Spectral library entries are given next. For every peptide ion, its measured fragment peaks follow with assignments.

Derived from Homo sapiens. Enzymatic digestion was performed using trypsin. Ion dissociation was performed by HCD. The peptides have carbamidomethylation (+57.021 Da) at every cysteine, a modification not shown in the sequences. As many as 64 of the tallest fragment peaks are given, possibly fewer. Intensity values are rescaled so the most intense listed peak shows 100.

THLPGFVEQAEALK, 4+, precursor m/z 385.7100
120.081 30 imm F
129.057 3
129.066 45
129.103 32 y1-H2O+
130.050 2
130.087 41 y1-NH3+
147.113 86 y1+
155.082 8 internal PG
157.134 10 internal AL-CO
173.093 4 internal AE-CO
183.077 4 internal AE-H2O
184.062 2
185.129 3 internal AL
195.077 11
201.087 43 internal AE
201.124 4
212.103 27
222.088 4
223.072 11
239.115 23 b2+
240.098 82
242.187 8 y2-H2O+
260.197 47 y2+
266.114 14
272.124 29 internal AEA
281.981 2
282.958 3
283.141 4
294.110 22
311.135 33 internal EQA-H2O
312.120 10
313.177 4
329.145 3 internal EQA
331.234 98 y3+
352.198 38 b3+
368.188 9
377.194 8
383.156 15
395.157 9
423.151 24
440.177 9
442.266 33 y4-H2O+
448.185 13
460.217 3
460.277 48 y4+
476.179 10
494.190 14
495.297 3
506.274 12 b5+
511.213 3
513.307 4 y5-H2O+
531.315 100 y5+
624.336 8
625.350 3 a6+
642.345 50 y6-NH3+
653.342 28 b6+
659.373 3 y6+
683.409 2
752.406 13 b7+
770.411 10 y7-H2O+
770.915 11
788.424 3 y7+
1188.621 3 y11+
1539.822 11 precursor+
Chance of being right: 0.99

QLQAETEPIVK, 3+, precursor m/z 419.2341
129.066 5
129.103 21 y1-H2O+
130.050 24
130.087 12 y1-NH3+
140.071 3
141.066 3
147.113 22 y1+
149.024 8
155.081 3
167.082 5
170.045 3
183.149 21 internal PI-CO
185.092 4
185.165 3
195.077 4
196.145 6
197.129 30
200.103 3 internal QA
201.088 3 internal AE
203.103 6 internal ET-CO
211.144 27 internal PI
213.087 8 internal ET-H2O
214.155 5 a2+
224.140 10 b2-H2O+
225.123 13 b2-NH3+
228.171 6 y2-H2O+
228.663 3 y4++
231.097 9 internal ET
242.150 11 b2+
246.181 31 y2+
284.125 4
310.212 12 internal PIV
313.187 3 internal LQA
328.223 3
329.146 4 internal QAE
341.183 2
352.198 16 b3-H2O+
353.181 27 b3-NH3+
359.266 6 y3+
362.206 3
370.208 17 b3+
379.200 3
395.158 3
406.209 5
413.168 4
423.235 15 b4-H2O+
424.221 12 b4-NH3+
441.246 15 b4+
456.318 100 y4+
475.289 3
485.273 4
524.203 4
552.277 6 b5-H2O+
553.270 4
567.351 11 y5-H2O+
570.288 3 b5+
585.360 6 y5+
598.358 14
635.316 4
653.327 7 b6-H2O+
686.408 22 y6+
711.445 5
779.436 3
797.441 4 y7-H2O+
Chance of being right: 0.99

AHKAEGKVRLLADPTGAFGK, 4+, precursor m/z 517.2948
110.072 10 imm H
120.081 17 imm F
129.103 23 y1-H2O+
130.087 5 y1-NH3+
136.076 5
147.113 7 y1+
166.061 7
171.113 10
181.109 13 a2+
186.124 9 y2-H2O+
192.077 18
204.135 25 y2+
209.104 64 b2+
337.199 10 b3+
339.185 40 y7++
351.203 26 y3+
392.584 5
401.916 5 b11+++
408.236 7 b4+
422.239 9 y4+
425.593 7 b12+++
427.266 5
440.260 7
458.269 5
463.938 55 b13+++
479.262 77 y5+
495.032 9
495.285 9
503.258 7
504.282 7
504.533 6
508.541 6
512.792 36 precursor-H2O++++
513.042 57 precursor-NH3++++
514.637 5
514.968 9
523.969 5
537.279 10 b5+
543.310 6
580.310 42 y6+
590.293 13
591.361 19
602.371 9 b11++
614.023 7
614.355 15
620.024 10 y18+++
620.360 12 y18+++ M+1
637.889 13 b12++
659.349 10 y7-H2O+
659.883 11
668.406 8
673.369 10
677.362 37 y7+
677.882 7
686.397 5 b13-H2O++
686.899 8
695.402 100 b13++
766.379 6
768.358 5
853.524 9
858.480 5 b17++
982.575 7
1053.609 20
1181.698 13
Chance of being right: 0.99

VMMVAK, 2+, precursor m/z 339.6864
110.071 3
110.096 6
120.080 8
129.102 41 y1-H2O+
130.086 26 y1-NH3+
136.075 2
142.067 1
147.112 49 y1+
155.081 1
155.118 84
158.099 2
169.134 7
171.112 2 internal VA
173.092 3
173.128 9
175.119 3
187.090 3
197.128 2
200.139 17 y2-H2O+
201.123 3 y2-NH3+
203.121 100 a2+
205.116 2
218.149 85 y2+
220.106 1
228.170 2
231.116 30 b2+
233.132 14
235.093 12 internal MM-CO
246.181 7
256.005 2
261.127 3
263.087 27 internal MM
276.163 2
283.025 15
284.006 12
296.161 2
298.173 2
298.692 3
301.126 2
302.153 10 internal MVA
305.991 2
307.696 46
317.217 37 y3+
343.234 2
351.203 2
362.156 19 b3+
369.212 4
388.198 2
395.231 2
418.266 16
433.192 3 internal MMVA
448.258 81 y4+
450.257 3
468.281 8
480.243 2
497.311 2
523.325 6
531.351 6
539.261 2
541.334 15
547.313 2
579.297 67 y5+
603.440 2
638.321 2
Chance of being right: 0.98

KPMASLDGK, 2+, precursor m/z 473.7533
110.071 4
112.650 2
129.102 46 y1-H2O+
130.086 5 y1-NH3+
130.258 2
132.186 2
136.875 2
141.102 3
147.113 17 y1+
151.581 3
156.805 2
173.128 2
175.119 7
179.573 3
186.124 20 y2-H2O+
192.679 3
199.057 3
204.089 2
204.134 58 y2+
209.129 4 b2-NH3+
217.118 2
226.155 5 b2+
229.101 4 internal PM
231.097 4
274.186 54
284.172 3
300.137 6 internal PMA
319.161 6 y3+
331.022 4
339.184 5 b3-H2O+
352.987 4
370.999 18
382.953 3
387.174 4
389.007 18
391.712 4
409.708 31 y8++
419.689 5
455.955 5
456.237 5
458.266 4
464.752 16 precursor-H2O++
464.956 77
465.243 27 precursor-NH3++
465.954 16
519.276 6 y5+
590.313 21 y6+
615.280 20 internal PMASLD
652.959 4
671.367 38
686.982 4
721.351 30 y7+
725.359 5 b7-H2O+
727.365 4
731.430 4
743.380 25 b7+
800.398 13 b8+
818.405 100 y8+
Chance of being right: 0.99